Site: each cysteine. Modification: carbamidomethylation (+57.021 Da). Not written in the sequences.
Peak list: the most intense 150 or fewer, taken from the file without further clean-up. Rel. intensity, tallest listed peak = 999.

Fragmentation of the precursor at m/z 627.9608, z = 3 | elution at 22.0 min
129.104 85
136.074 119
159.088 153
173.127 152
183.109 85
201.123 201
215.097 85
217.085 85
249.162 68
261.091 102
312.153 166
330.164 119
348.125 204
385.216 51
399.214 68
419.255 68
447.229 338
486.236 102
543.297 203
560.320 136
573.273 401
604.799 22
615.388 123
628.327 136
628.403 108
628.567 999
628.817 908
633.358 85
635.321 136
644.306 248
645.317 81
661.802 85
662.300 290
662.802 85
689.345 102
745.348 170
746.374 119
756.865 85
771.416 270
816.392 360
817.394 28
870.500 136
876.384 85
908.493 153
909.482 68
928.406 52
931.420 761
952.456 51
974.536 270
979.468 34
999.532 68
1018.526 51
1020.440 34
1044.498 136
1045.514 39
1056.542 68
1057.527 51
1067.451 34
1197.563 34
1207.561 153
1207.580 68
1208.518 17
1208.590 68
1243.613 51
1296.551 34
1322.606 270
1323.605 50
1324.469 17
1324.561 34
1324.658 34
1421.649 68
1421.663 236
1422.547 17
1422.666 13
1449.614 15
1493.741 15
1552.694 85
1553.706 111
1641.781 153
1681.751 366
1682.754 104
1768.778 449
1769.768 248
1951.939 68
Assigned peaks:
y3 +HSR 399.214
y4 +S 486.236
y5 +S 573.273
y6 +A 644.306
y7 +T 745.348
y8 +A 816.392
y9 +D 931.420
y10 +I 1044.498
y11 +Y 1207.561
y12 +D 1322.606
y12²⁺ 661.802
y13 +V 1421.663
y14 +M 1552.694
y15 +E 1681.751
y16 +S 1768.778
b2 +IS 201.123
b3 +E 330.164
y16-NH3²⁺ 876.384
b2-H2O 183.109
b3-H2O 312.153
a2 173.127
internal EM 261.091
Y immonium 136.074
y8 iso1 817.394
y12 iso1 1323.605
y13 iso1 1422.666
y14 iso1 1553.706
y15 iso1 1682.754
y16 iso1 1769.768
Sequence: ISEMVDYIDATASSHSR
Estimated confidence: 99%
Runners-up: none
Modifications: none
Molecular formula: C78H124N22O30S
Monoisotopic mass: 1880.8574 Da
Error: +1.7 ppm
Cleavages seen: 14 of 16
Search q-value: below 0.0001
Order not shown by the fragments: H15-R17

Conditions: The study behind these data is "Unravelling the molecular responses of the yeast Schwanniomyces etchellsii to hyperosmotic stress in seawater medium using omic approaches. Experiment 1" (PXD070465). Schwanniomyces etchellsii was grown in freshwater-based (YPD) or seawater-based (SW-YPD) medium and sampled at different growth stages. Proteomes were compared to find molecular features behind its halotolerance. Sample conditions: organism: Schwanniomyces etchellsii; strain: CECT 11406; material: yeast cells. Digest: trypsin. Spectra were acquired on TripleTOF 6600+.